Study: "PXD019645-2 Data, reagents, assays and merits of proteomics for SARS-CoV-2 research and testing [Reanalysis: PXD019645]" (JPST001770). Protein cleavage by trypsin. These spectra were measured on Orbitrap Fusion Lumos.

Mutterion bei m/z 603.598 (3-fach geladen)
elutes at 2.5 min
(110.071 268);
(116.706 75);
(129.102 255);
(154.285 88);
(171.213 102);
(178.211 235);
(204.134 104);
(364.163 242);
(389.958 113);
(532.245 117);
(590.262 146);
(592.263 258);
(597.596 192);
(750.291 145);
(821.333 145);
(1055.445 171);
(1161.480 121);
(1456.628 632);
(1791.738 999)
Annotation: y2 +GK 204.134 | y3 +C[Carbamidomethyl] 364.163 | y5 +PE 590.262 | y6 +C[Carbamidomethyl] 750.291 | y7 +A 821.333 | y9 +PH 1055.445 | y10^2 +K 592.263 | y13 +SGE 1456.628 | y1-18 129.102 | parent-18^3 597.596 | immonium H 110.071
Call: QSHSGEKPHAC[Carbamidomethyl]PEC[Carbamidomethyl]GK
Confidence: 0.99
Modifications: carbamidomethylation on C11 and carbamidomethylation on C14 | Elemental formula: C72H113N25O26S2 | Cleavages seen: 8 of 15 | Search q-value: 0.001 | Precursor neutral mass: 1807.772 Da | Residues whose order the peaks leave open: Q1-H3, S4-E6, P8-H9, P12-E13, G15-K16